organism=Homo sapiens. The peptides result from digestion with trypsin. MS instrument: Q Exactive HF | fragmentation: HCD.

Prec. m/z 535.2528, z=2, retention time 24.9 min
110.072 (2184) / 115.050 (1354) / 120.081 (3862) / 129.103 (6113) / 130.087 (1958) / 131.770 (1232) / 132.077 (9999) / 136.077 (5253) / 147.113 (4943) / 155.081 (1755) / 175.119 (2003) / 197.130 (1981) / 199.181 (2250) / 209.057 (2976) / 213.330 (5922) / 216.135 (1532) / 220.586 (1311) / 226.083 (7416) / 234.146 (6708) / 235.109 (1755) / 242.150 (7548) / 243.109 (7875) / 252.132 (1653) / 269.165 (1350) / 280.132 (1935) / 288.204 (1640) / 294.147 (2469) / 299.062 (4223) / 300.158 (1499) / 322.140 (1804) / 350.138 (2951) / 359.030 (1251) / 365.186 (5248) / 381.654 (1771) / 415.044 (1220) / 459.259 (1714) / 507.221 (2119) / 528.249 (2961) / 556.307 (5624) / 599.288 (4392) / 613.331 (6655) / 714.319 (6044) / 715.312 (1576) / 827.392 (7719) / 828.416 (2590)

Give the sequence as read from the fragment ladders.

The precursor has m/z 535.2528 and charge 2+, which gives a neutral mass of 1068.491 Da.

Start at 19.018 (water plus a proton) and follow the y series from the C-terminus:
y1 147.113: +128.095 = K
y2 234.146: +87.033 = S
y3 365.186: +131.040 = M
y4 528.249: +163.063 = Y
y5 599.288: +71.039 = A
y6 714.319: +115.031 = D
y7 827.392: +113.073 = L/I
Difference between MH+ and the last y ion: 242.11 = a gap, perhaps N + Q

Combined: <gap 242.11>LDAYMSK. These steps give only the mass of each gap. L = Leu or Ile.

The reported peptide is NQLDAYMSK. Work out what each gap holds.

NQ weighs 242.102, for the gap of 242.11.
The peptide's calculated mass is 1068.491 Da.

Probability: 0.99
Interpreted peaks: 129.10 is y1-18 | 130.09 is y1-17 | 136.08 is imm(Y) | 147.11 is y1 | 216.14 is y2-18 | 226.08 is b2-17 | 234.15 is y2 | 243.11 is b2 | 300.16 is int LDA | 350.14 is int DAY | 365.19 is y3 | 528.25 is y4 | 599.29 is y5 | 714.32 is y6 | 827.39 is y7